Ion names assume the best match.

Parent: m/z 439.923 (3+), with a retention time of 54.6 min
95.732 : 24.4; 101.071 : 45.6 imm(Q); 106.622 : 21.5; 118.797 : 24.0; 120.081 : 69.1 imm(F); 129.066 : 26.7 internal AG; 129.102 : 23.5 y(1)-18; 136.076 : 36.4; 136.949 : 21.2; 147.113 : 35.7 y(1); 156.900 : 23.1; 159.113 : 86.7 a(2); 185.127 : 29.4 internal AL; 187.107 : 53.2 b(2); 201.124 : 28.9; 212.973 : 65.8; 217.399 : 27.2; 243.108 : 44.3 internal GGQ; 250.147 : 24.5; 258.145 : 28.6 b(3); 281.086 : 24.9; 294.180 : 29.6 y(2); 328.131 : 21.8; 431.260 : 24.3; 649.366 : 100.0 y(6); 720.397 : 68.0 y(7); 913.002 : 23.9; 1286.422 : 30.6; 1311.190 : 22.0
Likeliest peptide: SVALQVAGGQIFK
Reliability: 99%
Modifications: none
Molecular formula: C60H100N16O17
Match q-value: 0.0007
Measured neutral mass: 1316.747 Da
Residues the ladder does not order: S1-V2, L4-V6, G8-I11

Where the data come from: The origin of the sample is Bos taurus. Sample conditions: strain: German Holstein; material: kidney cortex and medulla; medium: total mixed ration, 15% crude protein. Proteins were subjected to digestion with trypsin. These spectra were measured on Q Exactive HF.